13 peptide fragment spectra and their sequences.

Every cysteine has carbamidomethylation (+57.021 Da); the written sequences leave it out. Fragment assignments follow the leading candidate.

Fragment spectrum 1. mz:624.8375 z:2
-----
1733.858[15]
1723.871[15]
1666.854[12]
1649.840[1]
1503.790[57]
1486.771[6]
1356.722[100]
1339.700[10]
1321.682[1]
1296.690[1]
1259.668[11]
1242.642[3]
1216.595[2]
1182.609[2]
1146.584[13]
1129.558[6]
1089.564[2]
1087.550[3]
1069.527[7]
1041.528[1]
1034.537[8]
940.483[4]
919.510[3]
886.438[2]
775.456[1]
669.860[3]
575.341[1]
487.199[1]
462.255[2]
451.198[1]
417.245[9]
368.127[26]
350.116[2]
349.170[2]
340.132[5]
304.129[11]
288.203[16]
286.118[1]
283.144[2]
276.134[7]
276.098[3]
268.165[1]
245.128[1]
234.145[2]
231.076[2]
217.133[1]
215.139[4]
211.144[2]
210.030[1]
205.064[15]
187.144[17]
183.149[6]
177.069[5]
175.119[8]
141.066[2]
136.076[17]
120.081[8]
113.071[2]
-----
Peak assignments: 234.145 = y2, 349.170 = y3, 462.255 = y4, 575.341 = y5, 775.456 = y7, 919.510 = y9, 1034.537 = y10, 215.139 = b2, 187.144 = a2
Candidates, best first:
1. TLDGSSILIDSK, probability 0.90
PTMs: none; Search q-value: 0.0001; Neutral mass: 1247.660 Da; Residues the ladder does not order: T1-L2, G4-S5, S6-I7, S11-K12

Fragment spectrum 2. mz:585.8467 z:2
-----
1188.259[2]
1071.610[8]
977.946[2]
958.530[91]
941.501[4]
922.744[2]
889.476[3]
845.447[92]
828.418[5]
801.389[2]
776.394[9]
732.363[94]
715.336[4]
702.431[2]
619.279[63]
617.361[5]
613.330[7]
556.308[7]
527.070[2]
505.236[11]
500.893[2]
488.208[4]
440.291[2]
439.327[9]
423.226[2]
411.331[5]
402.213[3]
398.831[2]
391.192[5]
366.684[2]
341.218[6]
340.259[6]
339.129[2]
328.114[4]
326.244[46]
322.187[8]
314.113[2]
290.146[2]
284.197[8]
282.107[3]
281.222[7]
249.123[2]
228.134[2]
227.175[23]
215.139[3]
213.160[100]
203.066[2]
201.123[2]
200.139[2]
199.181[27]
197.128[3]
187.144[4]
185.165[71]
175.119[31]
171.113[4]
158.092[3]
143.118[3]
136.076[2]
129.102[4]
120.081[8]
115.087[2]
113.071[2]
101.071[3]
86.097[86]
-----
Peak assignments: 175.119 = y1, 290.146 = y2, 391.192 = y3, 505.236 = y4, 619.279 = y5, 732.363 = y6, 366.684 = y6 2+, 845.447 = y7, 423.226 = y7 2+, 958.530 = y8, 1071.610 = y9, 213.160 = b2, 326.244 = b3, 439.327 = b4, 158.092 = y1-NH3, 488.208 = y4-NH3, 715.336 = y6-NH3, 828.418 = y7-NH3, 941.501 = y8-NH3, 185.165 = a2, 411.331 = a4, 199.181 = internal LL-CO, 200.139 = internal IN-CO, 227.175 = internal LL, 228.134 = internal IN, 340.259 = internal LLL, 341.218 = internal LIN, 86.097 = imm L/I
Candidates, best first:
1. VLLLINNTDR, probability 0.99
PTMs: none; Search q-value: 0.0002; Neutral mass: 1169.679 Da; Residues the ladder does not order: none

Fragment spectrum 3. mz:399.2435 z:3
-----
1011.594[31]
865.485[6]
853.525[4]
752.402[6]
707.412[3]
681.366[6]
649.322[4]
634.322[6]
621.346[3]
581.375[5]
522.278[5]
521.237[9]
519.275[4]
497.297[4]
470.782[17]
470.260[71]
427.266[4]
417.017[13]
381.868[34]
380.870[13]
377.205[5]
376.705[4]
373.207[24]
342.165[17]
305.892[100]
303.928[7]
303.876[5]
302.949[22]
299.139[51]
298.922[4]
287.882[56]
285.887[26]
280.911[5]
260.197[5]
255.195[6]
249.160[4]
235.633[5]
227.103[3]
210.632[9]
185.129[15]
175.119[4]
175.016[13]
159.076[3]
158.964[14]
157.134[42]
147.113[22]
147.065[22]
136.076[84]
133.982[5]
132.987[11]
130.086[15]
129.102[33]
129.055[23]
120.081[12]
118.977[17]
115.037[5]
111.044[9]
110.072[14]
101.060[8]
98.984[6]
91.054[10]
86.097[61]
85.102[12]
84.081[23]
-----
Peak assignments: 147.113 = y1, 260.197 = y2, 581.375 = y5, 853.525 = y8, 427.266 = y8 2+, 470.782 = y9 2+, 1011.594 = y10, 185.129 = b2, 752.402 = b8, 376.705 = b8 2+, 865.485 = b9, 129.102 = y1-H2O, 130.086 = y1-NH3, 497.297 = y10-H2O 2+, 157.134 = a2, 84.081 = imm K-NH3, 86.097 = imm L/I, 110.072 = imm H
Candidates, best first:
1. ALASGSKHLAIK, probability 0.99
PTMs: none; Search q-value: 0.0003; Neutral mass: 1194.709 Da; Residues the ladder does not order: A1-L2, G5-K7

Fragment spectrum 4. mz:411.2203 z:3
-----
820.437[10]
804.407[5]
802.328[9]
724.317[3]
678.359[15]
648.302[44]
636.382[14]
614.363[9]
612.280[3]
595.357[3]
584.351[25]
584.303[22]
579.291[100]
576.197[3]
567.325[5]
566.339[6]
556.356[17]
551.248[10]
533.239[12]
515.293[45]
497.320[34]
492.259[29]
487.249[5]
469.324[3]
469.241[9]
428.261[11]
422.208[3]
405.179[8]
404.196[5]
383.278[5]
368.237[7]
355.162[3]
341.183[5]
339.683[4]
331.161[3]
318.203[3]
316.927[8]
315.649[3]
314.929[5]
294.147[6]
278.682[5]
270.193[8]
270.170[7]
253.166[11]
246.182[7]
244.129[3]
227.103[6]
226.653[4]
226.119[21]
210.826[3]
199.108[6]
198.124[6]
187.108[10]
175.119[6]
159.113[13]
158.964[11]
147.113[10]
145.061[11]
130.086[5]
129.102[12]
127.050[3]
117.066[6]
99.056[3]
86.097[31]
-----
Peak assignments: 147.113 = y1, 294.147 = y2, 422.208 = y3, 551.248 = y4, 648.302 = y5, 270.193 = b2, 383.278 = b3, 497.320 = b4, 584.351 = b5, 129.102 = y1-H2O, 130.086 = y1-NH3, 404.196 = y3-H2O, 405.179 = y3-NH3, 487.249 = y4-CH4SO, 533.239 = y4-H2O, 584.303 = y5-CH4SO, 315.649 = y5-H2O 2+, 253.166 = b2-NH3, 566.339 = b5-H2O, 567.325 = b5-NH3, 469.324 = a4, 556.356 = a5, 355.162 = internal PEQ, 86.097 = imm L/I
Candidates, best first:
1. IRINSPEQM[+15.9949]K, probability 0.99
PTMs: oxidation on M9; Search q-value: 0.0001; Neutral mass: 1230.639 Da; Residues the ladder does not order: I1-R2

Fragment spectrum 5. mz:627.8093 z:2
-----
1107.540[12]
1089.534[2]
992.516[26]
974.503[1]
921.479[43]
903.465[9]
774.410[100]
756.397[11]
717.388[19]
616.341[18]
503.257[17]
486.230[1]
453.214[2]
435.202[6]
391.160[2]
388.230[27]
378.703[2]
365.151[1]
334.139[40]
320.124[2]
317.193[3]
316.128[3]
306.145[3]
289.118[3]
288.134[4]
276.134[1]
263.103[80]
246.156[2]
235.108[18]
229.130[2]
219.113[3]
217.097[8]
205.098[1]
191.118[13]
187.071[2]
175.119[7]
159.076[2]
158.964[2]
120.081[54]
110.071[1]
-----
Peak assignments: 175.119 = y1, 246.156 = y2, 317.193 = y3, 388.230 = y4, 503.257 = y5, 616.341 = y6, 717.388 = y7, 774.410 = y8, 921.479 = y9, 992.516 = y10, 1107.540 = y11, 263.103 = b2, 334.139 = b3, 229.130 = y2-NH3, 486.230 = y5-NH3, 756.397 = y8-H2O, 378.703 = y8-H2O 2+, 903.465 = y9-H2O, 974.503 = y10-H2O, 1089.534 = y11-H2O, 316.128 = b3-H2O, 235.108 = a2, 306.145 = a3, 159.076 = internal GT, 187.071 = internal DA, 191.118 = internal AF-CO, 205.098 = internal FG, 219.113 = internal AF, 276.134 = internal AFG, 391.160 = internal DAFG, 120.081 = imm F
Candidates, best first:
1. FDAFGTLDAAAR, probability 0.99
PTMs: none; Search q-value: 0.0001; Neutral mass: 1253.604 Da; Residues the ladder does not order: none

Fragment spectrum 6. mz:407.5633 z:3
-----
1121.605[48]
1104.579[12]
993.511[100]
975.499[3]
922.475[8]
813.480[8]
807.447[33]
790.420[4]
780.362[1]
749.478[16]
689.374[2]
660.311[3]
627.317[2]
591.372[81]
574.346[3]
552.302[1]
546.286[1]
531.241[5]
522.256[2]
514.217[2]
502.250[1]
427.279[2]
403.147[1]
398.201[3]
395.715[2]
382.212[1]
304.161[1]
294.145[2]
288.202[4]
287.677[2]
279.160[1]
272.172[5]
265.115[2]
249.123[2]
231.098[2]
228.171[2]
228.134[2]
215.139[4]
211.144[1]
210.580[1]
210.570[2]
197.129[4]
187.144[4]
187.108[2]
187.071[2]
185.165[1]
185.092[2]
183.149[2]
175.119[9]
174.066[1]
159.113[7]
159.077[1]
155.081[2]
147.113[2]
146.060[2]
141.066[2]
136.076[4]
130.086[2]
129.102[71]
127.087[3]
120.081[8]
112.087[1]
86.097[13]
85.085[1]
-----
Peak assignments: 175.119 = y1, 288.202 = y2, 591.372 = y4, 807.447 = y6, 922.475 = y7, 993.511 = y8, 1121.605 = y9, 228.171 = b2, 427.279 = y3-NH3, 574.346 = y4-NH3, 287.677 = y4-NH3 2+, 689.374 = y5-NH3, 790.420 = y6-NH3, 395.715 = y6-NH3 2+, 975.499 = y8-H2O, 1104.579 = y9-NH3, 552.302 = y9-H2O 2+, 211.144 = b2-NH3, 159.077 = internal AD-CO, 187.071 = internal AD, 403.147 = internal ADTD, 86.097 = imm L/I, 112.087 = imm R-NH3, 120.081 = imm F
Candidates, best first:
1. VKADTDFRIR, probability 0.99
PTMs: none; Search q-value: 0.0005; Neutral mass: 1219.668 Da; Residues the ladder does not order: T5-D6, F7-R8

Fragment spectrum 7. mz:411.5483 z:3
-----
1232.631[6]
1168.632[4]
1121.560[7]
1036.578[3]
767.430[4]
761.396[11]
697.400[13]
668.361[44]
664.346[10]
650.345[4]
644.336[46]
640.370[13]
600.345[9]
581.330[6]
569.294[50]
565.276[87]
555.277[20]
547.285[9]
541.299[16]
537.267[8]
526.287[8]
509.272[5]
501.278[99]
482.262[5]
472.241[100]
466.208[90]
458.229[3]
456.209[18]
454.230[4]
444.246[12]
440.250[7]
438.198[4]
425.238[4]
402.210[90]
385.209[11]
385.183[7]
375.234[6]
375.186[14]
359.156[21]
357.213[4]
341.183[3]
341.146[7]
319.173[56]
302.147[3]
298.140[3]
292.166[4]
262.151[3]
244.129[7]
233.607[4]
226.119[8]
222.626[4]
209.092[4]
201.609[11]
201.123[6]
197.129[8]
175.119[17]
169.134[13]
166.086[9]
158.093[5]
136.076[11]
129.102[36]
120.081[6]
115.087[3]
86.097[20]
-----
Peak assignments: 175.119 = y1, 262.151 = y2, 319.173 = y3, 466.208 = y4, 233.607 = y4 2+, 565.276 = y5, 664.346 = y6, 761.396 = y7, 292.166 = y8 3+, 244.129 = b2, 359.156 = b3, 472.241 = b4, 569.294 = b5, 668.361 = b6, 767.430 = b7, 158.093 = y1-NH3, 302.147 = y3-NH3, 402.210 = y4-CH4SO, 201.609 = y4-CH4SO 2+, 501.278 = y5-CH4SO, 600.345 = y6-CH4SO, 697.400 = y7-CH4SO, 226.119 = b2-H2O, 341.146 = b3-H2O, 454.230 = b4-H2O, 650.345 = b6-H2O, 444.246 = a4, 541.299 = a5, 640.370 = a6, 1232.631 = parent, 169.134 = internal PV-CO, 197.129 = internal PV, 357.213 = internal KDI, 425.238 = internal DIPV, 86.097 = imm L/I
Candidates, best first:
1. DKDIPVVM[+15.9949]GSR, probability 0.99
PTMs: oxidation on M8; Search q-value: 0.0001; Neutral mass: 1231.623 Da; Residues the ladder does not order: D1-K2

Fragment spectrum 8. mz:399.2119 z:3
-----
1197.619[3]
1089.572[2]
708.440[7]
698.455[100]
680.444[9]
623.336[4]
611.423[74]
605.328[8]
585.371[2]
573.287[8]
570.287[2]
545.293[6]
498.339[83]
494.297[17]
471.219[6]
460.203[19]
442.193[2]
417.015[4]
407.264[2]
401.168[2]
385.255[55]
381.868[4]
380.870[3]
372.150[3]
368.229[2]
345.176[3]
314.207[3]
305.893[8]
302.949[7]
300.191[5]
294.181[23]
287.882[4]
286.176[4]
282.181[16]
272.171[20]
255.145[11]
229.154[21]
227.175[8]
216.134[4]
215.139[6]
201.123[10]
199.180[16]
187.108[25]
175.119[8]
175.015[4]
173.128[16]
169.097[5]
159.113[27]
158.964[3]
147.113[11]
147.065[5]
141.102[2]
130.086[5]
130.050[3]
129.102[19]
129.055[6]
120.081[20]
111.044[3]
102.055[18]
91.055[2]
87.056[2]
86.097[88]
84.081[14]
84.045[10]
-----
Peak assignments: 147.113 = y1, 294.181 = y2, 407.264 = y3, 494.297 = y4, 623.336 = y5, 216.134 = b2, 345.176 = b3, 460.203 = b4, 573.287 = b5, 129.102 = y1-H2O, 130.086 = y1-NH3, 605.328 = y5-H2O, 442.193 = b4-H2O, 545.293 = a5, 84.045 = imm E-H2O, 84.081 = imm K-NH3, 86.097 = imm L/I, 102.055 = imm E, 120.081 = imm F
Candidates, best first:
1. SKEDLESLFK, probability 0.99
PTMs: none; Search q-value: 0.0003; Neutral mass: 1194.614 Da; Residues the ladder does not order: S1-K2

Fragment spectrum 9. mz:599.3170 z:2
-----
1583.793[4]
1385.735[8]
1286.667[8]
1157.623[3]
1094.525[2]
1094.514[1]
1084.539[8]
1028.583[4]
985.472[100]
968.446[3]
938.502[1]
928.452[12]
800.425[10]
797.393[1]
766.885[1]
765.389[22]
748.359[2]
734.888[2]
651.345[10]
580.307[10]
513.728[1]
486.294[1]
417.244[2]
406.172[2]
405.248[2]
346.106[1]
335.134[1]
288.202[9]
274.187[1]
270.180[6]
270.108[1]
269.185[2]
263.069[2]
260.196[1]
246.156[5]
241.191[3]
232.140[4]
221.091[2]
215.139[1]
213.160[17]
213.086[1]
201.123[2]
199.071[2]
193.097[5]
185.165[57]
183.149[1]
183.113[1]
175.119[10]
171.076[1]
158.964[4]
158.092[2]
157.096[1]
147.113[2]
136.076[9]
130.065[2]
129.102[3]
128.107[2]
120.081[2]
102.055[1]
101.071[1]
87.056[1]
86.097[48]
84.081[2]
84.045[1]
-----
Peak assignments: 175.119 = y1, 288.202 = y2, 417.244 = y3, 580.307 = y4, 651.345 = y5, 765.389 = y6, 928.452 = y7, 985.472 = y8, 1084.539 = y9, 213.160 = b2, 270.180 = b3, 158.092 = y1-NH3, 748.359 = y6-NH3, 968.446 = y8-NH3, 185.165 = a2, 129.102 = internal VG-CO, 157.096 = internal VG, 193.097 = internal GY-CO, 221.091 = internal GY, 335.134 = internal GYN, 406.172 = internal GYNA, 84.045 = imm E-H2O, 86.097 = imm L/I, 87.056 = imm N, 102.055 = imm E, 136.076 = imm Y
Candidates, best first:
1. LVGYNAYELR, probability 0.99
PTMs: none; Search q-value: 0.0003; Neutral mass: 1196.619 Da; Residues the ladder does not order: none

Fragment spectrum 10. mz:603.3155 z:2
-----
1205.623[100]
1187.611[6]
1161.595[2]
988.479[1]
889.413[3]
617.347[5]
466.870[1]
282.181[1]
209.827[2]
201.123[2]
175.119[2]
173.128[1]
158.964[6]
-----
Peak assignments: 175.119 = y1, 617.347 = y6, 201.123 = b2, 889.413 = y9-NH3, 988.479 = y10-NH3, 282.181 = b3-H2O, 173.128 = a2, 1205.623 = parent
Candidates, best first:
1. VTVSSDRGAASR, probability 0.90
PTMs: none; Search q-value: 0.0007; Neutral mass: 1204.616 Da; Residues the ladder does not order: V1-T2, V3-D6, R7-S11

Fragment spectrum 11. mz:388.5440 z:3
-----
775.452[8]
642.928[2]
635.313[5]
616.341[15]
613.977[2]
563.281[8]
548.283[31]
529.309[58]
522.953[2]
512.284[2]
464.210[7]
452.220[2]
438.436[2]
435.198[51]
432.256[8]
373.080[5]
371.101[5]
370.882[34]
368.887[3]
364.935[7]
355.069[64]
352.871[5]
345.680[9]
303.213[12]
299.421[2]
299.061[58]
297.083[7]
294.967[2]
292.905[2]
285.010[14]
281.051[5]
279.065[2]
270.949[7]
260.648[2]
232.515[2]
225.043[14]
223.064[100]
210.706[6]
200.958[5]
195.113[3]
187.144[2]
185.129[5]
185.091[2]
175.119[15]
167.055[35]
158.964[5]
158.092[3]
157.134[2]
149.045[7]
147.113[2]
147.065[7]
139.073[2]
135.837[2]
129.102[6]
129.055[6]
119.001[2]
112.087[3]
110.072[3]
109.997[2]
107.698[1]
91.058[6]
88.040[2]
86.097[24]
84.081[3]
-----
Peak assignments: 175.119 = y1, 303.213 = y2, 432.256 = y3, 529.309 = y4, 616.341 = y5, 435.198 = b3, 548.283 = b4, 635.313 = b5, 158.092 = y1-NH3, 512.284 = y4-NH3, 84.081 = imm K-NH3, 86.097 = imm L/I, 88.040 = imm D, 112.087 = imm R-NH3
Candidates, best first:
1. RYDISPEKR, probability 0.99
PTMs: none; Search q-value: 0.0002; Neutral mass: 1162.610 Da; Residues the ladder does not order: R1-D3

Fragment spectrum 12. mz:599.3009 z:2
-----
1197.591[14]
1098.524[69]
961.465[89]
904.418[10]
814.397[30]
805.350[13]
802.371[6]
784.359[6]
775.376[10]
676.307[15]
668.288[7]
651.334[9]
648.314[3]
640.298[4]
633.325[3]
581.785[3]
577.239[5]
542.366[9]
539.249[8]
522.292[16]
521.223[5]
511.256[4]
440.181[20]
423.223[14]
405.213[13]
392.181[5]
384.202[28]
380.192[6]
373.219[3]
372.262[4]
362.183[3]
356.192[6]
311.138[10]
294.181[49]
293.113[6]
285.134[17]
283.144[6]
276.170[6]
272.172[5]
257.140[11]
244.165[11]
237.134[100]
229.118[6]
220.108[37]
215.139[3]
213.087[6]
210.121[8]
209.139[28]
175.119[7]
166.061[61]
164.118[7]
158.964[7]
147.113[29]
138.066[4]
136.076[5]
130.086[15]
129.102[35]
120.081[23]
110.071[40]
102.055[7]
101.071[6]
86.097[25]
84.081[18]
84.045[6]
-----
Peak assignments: 147.113 = y1, 294.181 = y2, 423.223 = y3, 522.292 = y4, 651.334 = y5, 814.397 = y6, 961.465 = y7, 1098.524 = y8, 237.134 = b2, 384.202 = b3, 676.307 = b5, 775.376 = b6, 904.418 = b7, 129.102 = y1-H2O, 130.086 = y1-NH3, 276.170 = y2-H2O, 405.213 = y3-H2O, 633.325 = y5-H2O, 209.139 = a2, 648.314 = a5, 1197.591 = parent, 229.118 = internal EV, 257.140 = internal HF-CO, 283.144 = internal FY-CO, 285.134 = internal HF, 293.113 = internal YE, 311.138 = internal FY, 392.181 = internal YEV, 440.181 = internal FYE, 521.223 = internal YEVE, 539.249 = internal FYEV, 577.239 = internal HFYE, 84.045 = imm E-H2O, 84.081 = imm K-NH3, 102.055 = imm E, 110.071 = imm H, 120.081 = imm F, 136.076 = imm Y
Candidates, best first:
1. VHFYEVEFK, probability 0.99
PTMs: none; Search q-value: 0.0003; Neutral mass: 1196.587 Da; Residues the ladder does not order: none

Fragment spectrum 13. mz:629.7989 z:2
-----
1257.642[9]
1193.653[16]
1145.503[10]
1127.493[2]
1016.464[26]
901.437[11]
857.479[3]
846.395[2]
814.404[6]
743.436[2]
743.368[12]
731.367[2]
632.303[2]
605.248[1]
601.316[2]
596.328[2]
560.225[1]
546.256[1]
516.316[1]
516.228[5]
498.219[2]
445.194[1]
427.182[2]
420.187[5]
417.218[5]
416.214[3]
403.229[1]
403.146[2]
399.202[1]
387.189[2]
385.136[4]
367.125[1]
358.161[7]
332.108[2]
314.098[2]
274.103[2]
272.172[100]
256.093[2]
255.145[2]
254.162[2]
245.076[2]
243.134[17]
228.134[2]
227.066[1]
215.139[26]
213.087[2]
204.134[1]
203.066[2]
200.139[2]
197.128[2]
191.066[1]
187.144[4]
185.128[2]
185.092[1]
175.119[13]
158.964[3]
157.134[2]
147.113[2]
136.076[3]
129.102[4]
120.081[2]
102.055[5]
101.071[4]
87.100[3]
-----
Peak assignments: 175.119 = y1, 272.172 = y2, 814.404 = y7, 901.437 = y8, 1016.464 = y9, 1145.503 = y10, 243.134 = b2, 358.161 = b3, 445.194 = b4, 516.228 = b5, 254.162 = y2-H2O, 255.145 = y2-NH3, 1127.493 = y10-H2O, 427.182 = b4-H2O, 498.219 = b5-H2O, 215.139 = a2, 157.134 = internal AL-CO, 185.092 = internal DP-CO, 185.128 = internal AL, 200.139 = internal LN-CO, 203.066 = internal DS, 213.087 = internal DP, 227.066 = internal ED-H2O, 228.134 = internal LN, 245.076 = internal ED, 256.093 = internal DSA-H2O, 274.103 = internal DSA, 314.098 = internal EDS-H2O, 332.108 = internal EDS, 387.189 = internal DSAL, 403.146 = internal EDSA, 102.055 = imm E
Candidates, best first:
1. IEDSALNEDPR, probability 0.99
PTMs: none; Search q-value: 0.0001; Neutral mass: 1257.583 Da; Residues the ladder does not order: L6-D9

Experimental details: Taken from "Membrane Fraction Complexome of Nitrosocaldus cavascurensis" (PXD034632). In terms of species, the sample is from Candidatus Nitrosocaldus cavascurensis. The protease used was trypsin. Which instrument? Q Exactive HF. The software merged each recognised isotope cluster into one peak at charge 1.